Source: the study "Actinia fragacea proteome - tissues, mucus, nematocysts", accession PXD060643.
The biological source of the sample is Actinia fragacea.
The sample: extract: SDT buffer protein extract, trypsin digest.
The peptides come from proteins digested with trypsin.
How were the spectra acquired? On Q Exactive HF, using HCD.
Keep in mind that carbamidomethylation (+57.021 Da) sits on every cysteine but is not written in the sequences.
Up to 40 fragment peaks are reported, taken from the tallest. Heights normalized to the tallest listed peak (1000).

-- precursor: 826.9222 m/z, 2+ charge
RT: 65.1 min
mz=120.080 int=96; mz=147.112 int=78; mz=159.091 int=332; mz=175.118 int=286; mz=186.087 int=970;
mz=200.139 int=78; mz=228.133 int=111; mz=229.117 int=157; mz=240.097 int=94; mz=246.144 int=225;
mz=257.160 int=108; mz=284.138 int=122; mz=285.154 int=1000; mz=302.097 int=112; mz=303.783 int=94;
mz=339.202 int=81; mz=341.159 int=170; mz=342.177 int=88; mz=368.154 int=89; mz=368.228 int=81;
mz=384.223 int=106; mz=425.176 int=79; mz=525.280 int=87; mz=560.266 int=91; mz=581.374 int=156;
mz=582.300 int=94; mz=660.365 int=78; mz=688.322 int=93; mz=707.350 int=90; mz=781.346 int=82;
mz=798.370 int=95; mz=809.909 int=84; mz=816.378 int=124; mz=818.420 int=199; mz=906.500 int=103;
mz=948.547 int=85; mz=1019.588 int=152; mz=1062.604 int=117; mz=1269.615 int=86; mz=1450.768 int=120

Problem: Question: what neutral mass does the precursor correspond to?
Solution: 1651.830 Da = 2 × (m/z − 1.00728).

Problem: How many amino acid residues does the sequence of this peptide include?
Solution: 15 residues in total.

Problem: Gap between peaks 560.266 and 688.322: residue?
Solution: Between the peaks lies a gap of 128.056, matching glutamine (Q), for which the residue mass is 128.059.

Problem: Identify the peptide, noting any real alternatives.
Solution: ANVVGPWIQQQGENL
Assignment confidence: confident, 99%
Runners-up: none close

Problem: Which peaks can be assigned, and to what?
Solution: 246.144 -> y2; 560.266 -> y5; 688.322 -> y6; 816.378 -> y7; 1269.615 -> y11; 186.087 -> b2; 285.154 -> b3; 384.223 -> b4; 228.133 -> y2-18; 229.117 -> y2-17; 798.370 -> y7-18; 707.350 -> b7-17; 257.160 -> a3; 284.138 -> internal PW; 341.159 -> internal GPW; 525.280 -> internal PWIQ; 159.091 -> imm(W)

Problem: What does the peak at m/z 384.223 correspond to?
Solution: The signal at m/z 384.223 corresponds to b4, namely the first 4 residues (ANVV), charge 1+.

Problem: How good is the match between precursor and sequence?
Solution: Error in ppm: -1.2 (calculated m/z 826.9232).